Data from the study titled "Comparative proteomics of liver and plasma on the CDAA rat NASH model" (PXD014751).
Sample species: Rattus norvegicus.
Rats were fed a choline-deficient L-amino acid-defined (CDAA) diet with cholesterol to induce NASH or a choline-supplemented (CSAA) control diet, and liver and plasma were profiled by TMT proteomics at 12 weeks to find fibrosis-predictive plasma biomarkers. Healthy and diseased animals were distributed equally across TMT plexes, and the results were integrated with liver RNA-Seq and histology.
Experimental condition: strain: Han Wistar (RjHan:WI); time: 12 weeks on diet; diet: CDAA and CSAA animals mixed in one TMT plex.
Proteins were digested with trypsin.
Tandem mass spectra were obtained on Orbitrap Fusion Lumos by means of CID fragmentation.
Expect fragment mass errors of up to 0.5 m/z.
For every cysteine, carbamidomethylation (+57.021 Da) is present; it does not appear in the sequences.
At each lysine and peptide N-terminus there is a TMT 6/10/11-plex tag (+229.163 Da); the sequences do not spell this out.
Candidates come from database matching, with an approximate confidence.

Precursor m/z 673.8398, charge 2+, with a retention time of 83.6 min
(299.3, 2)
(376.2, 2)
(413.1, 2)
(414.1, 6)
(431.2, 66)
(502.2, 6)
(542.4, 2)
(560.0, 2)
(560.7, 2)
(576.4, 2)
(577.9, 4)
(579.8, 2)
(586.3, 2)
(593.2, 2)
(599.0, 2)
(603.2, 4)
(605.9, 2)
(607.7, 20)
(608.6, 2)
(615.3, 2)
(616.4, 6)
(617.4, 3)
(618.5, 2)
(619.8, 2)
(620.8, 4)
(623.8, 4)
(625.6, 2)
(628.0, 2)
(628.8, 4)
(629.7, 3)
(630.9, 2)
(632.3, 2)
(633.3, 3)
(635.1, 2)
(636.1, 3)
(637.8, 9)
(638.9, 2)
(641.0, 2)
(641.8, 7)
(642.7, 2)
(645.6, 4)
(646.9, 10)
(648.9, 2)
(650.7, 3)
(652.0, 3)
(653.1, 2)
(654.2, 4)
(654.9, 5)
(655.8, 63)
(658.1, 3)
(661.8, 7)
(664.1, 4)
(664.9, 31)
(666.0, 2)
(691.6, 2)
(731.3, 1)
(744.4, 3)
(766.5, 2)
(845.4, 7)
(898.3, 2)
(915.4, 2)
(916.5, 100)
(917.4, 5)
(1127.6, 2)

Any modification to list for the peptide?
No, none.

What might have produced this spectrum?
AVSEQTAPNSN (very high)

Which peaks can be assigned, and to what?
y4-H2O = 413.1; y4-NH3 = 414.1; y4 = 431.2; y5 = 502.2; y6 = 603.2; b4 = 616.4; b4 iso1 = 617.4; precursor-H2O²⁺ = 664.9; b5 = 744.4; b6 = 845.4; b7 = 916.5; b7 iso1 = 917.4; b9 = 1127.6

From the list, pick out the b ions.
b4, b5, b6, b7 and b9.